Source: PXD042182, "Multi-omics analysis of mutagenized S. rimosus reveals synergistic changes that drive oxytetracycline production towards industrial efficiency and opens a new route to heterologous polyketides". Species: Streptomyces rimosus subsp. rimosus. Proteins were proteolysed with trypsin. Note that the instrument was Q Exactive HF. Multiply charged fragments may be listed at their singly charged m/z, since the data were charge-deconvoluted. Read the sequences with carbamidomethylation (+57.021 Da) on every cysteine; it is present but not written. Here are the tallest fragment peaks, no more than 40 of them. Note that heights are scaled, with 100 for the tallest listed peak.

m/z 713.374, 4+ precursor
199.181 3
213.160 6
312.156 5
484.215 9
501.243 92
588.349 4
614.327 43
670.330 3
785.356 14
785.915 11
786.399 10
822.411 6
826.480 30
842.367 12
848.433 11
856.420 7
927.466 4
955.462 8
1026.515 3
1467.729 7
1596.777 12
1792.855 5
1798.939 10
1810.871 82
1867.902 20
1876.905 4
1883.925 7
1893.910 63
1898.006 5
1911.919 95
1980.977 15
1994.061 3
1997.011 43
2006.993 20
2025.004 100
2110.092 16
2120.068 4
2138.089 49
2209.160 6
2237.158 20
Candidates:
  RANQAEDGIAGLRDEVDTLIVIPNDR (99%)
Modifications: none
Formula: C119H200N38O43
Calculated mass: 2849.4631 Da
Intensity explained: 86%
Protein: Cell division protein FtsZ (ftsZ, A0ABY3Z883)
Measured neutral mass: 2849.467 Da
Residues the ladder does not order: R1-E6, G8-I9, A10-D14, P23-R26
Assignments: y4 (501.243); y5 (614.327); y7 (826.480); b6 (670.330); b7 (785.356); b9 (955.462); b14 (1467.729); b15 (1596.777); b16++ (848.433); b17 (1810.871); b18 (1911.919); b19 (2025.004); b20 (2138.089); b21 (2237.158); y4-NH3 (484.215); b17-H2O (1792.855); b18-H2O (1893.910); b19-H2O (2006.993); b20-H2O (2120.068); a9 (927.466); a18 (1883.925); a19 (1997.011); a20 (2110.092); a21 (2209.160); internal IV (213.160)